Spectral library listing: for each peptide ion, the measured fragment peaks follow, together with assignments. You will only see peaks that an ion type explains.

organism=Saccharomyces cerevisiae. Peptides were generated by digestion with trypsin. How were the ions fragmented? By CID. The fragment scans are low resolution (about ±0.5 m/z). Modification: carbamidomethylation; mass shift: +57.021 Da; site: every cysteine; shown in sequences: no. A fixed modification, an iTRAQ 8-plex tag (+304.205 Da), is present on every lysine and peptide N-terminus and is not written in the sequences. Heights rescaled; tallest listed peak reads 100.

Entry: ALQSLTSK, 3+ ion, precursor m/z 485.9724
<peaks>
320.29[12%] <y3^2>
343.72[8%] <b4-H2O^2>
352.86[5%] <b4^2>
376.60[4%] <y4^2>
400.32[38%] <b5-H2O^2>
409.40[34%] <b5^2>
420.26[3%] <y5^2>
451.14[72%] <y1>
459.94[90%] <b6^2>
480.17[100%] <precursor-H2O^3>
494.42[45%] <b7-H2O^2>
503.71[61%] <b7^2>
538.30[40%] <y2>
539.48[8%] <y2 M+1>
617.29[3%] <b3>
639.34[32%] <y3>
640.36[7%] <y3 M+1>
704.33[5%] <b4>
705.45[2%] <b4 M+1>
817.45[5%] <b5>
818.48[2%] <b5 M+1>
</peaks>
Chance of being right: 99%

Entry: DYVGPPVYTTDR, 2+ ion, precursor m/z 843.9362
<peaks>
420.18[57%] <b1>
555.24[14%] <a2>
565.28[15%] <b2-H2O>
583.34[27%] <b2>
655.45[9%] <y5>
682.35[52%] <b3>
739.24[45%] <b4>
834.82[15%] <precursor-H2O^2>
1005.46[75%] <y9>
1032.41[9%] <b7>
1104.69[37%] <y10>
1195.49[11%] <b8>
1267.63[100%] <y11>
1268.69[10%] <y11 M+1>
1512.73[34%] <b11>
</peaks>
Chance of being right: 99%

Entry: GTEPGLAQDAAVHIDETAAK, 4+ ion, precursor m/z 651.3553
<peaks>
451.24[39%] <y1>
452.28[7%] <y1 M+1>
522.28[66%] <y2>
523.34[13%] <y2 M+1>
670.89[24%] <y10-H2O^2 or y17^3>
679.74[4%] <y10^2>
694.58[100%] <y4>
707.77[5%] <b12^2>
718.30[88%] <a5 or b19^3>
890.59[4%] <b15^2>
955.16[5%] <b16^2>
</peaks>
Chance of being right: 99%